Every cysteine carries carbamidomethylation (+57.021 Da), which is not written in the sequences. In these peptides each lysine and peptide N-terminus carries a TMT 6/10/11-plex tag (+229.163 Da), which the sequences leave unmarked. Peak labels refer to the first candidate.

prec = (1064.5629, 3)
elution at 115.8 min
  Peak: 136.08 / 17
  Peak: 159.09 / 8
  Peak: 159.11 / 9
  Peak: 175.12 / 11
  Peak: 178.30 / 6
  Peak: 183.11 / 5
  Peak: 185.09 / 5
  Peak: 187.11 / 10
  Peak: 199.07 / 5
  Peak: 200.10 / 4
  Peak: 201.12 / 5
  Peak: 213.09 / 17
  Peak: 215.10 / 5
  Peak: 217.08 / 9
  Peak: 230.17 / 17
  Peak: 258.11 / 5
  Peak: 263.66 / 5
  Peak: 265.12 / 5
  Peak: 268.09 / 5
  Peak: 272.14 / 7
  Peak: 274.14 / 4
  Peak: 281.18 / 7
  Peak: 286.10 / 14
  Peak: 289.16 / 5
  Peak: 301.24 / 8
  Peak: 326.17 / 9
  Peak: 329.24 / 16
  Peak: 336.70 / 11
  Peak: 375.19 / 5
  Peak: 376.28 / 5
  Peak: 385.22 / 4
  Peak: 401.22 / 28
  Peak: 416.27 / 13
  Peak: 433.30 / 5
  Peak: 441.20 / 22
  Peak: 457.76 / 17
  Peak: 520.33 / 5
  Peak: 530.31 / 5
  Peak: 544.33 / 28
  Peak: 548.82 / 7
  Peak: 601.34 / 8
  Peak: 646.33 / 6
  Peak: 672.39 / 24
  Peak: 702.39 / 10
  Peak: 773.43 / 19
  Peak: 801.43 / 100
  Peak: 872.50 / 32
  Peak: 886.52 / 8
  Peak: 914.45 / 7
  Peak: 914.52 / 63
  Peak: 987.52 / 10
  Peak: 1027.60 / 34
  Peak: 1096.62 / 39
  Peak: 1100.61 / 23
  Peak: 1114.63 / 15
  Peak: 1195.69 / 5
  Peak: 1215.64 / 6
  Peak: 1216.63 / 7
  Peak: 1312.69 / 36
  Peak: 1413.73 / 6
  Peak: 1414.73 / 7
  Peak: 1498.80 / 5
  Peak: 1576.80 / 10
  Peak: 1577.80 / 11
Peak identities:
| m/z | ion |
|---|---|
| 136.08 | Imm-Y |
| 159.11 | internal-SV-28 |
| 175.12 | y1 |
| 183.11 | internal-LS-18 |
| 185.09 | internal-PD-28 |
| 187.11 | internal-SV |
| 199.07 | internal-SE-18 |
| 200.10 | internal-AQ |
| 201.12 | internal-LS |
| 213.09 | internal-PD |
| 215.10 | internal-DV |
| 217.08 | internal-SE |
| 230.17 | whole tag |
| 258.11 | internal-QE |
| 265.12 | internal-YT |
| 272.14 | y2-17 |
| 274.14 | internal-SVS |
| 289.16 | y2 |
| 301.24 | a1 |
| 326.17 | internal-PDI |
| 329.24 | b1 |
| 385.22 | y3-17 |
| 416.27 | b2 |
| 441.20 | internal-PDID |
| 530.31 | y4 |
| 544.33 | b3 |
| 601.34 | y5 |
| 672.39 | b4 |
| 702.39 | y6 |
| 773.43 | y7 |
| 801.43 | b5 |
| 872.50 | y8 |
| 886.52 | a6 |
| 914.52 | b6 |
| 987.52 | y9 |
| 1027.60 | b7 |
| 1096.62 | b8-18 |
| 1100.61 | y10 |
| 1114.63 | b8 |
| 1195.69 | b9-18 |
| 1215.64 | y11 |
| 1216.63 | y11 M+1 |
| 1312.69 | y12 |
| 1413.73 | y13 |
| 1414.73 | y13 M+1 |
| 1498.80 | b12-18 |
| 1576.80 | y14 |
| 1577.80 | y14 M+1 |
Matches: {"VSQQELLSVSESVYTPDIDVATAQINR": "almost certain, 99%"}
Molecular formula: C135[13C]4H228N35[15N]O49; Calculated monoisotopic mass: 3190.6560 Da; Error: +3.4 ppm; Intensity explained: 84%; Cleavages seen: 21 of 26; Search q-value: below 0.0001; Source protein: DCC-interacting protein 13-beta (Appl2, Q8K3G9); Protein positions: 249-275; Observed mass: 3190.667 Da; Stretches of unproven order: V9-V13, Q24-I25

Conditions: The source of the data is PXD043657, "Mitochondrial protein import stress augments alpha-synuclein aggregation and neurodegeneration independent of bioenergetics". Sample from Mus musculus. Experimental condition: material: spinal cord, Triton X-100 insoluble fraction; extract: 0.5% Triton X-100 insoluble fraction. The protease used was trypsin. Tandem mass spectra were obtained on Orbitrap Fusion Lumos.